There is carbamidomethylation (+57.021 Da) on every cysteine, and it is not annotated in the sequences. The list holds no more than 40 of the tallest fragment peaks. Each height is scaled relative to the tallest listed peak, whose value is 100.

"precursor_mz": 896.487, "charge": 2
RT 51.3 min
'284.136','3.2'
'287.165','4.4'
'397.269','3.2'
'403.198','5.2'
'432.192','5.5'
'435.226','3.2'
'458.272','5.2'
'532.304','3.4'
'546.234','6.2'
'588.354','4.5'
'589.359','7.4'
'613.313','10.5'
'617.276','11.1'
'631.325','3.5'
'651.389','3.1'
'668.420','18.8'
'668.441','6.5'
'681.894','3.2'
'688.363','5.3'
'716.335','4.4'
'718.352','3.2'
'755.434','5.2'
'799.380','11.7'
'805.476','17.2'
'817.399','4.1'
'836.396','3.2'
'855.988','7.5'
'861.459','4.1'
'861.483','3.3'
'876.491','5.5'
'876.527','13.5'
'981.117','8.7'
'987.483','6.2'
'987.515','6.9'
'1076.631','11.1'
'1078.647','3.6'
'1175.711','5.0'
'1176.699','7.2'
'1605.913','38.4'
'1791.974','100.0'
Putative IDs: {"ADPFWVTVAHPLSPVR": "99%"}
PTMs: none; Formula: C85H126N22O21; Backbone bonds with an ion: 8 of 15; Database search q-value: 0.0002
Fragment assignments: 1791.974 precursor, 1605.913 y14, 668.420 y6, 805.476 y7, 799.380 b7-H2O, 617.276 b5, 1076.631 y10, 987.483 b9, 876.491 y8, 458.272 y4, 1175.711 y11, 588.354 y11++, 716.335 b6, 817.399 b7, 651.389 y6-NH3

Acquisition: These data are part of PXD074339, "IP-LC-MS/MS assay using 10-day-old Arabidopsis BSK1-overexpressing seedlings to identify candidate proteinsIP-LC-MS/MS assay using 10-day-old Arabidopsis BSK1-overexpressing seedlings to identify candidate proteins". The origin of the sample is Arabidopsis thaliana. Recorded for this sample: material: seedlings; time: 10 days; extract: anti-GFP immunoprecipitation. Cleavage enzyme: trypsin. The mass spectrometer used was timsTOF Pro, with CID as the fragmentation method.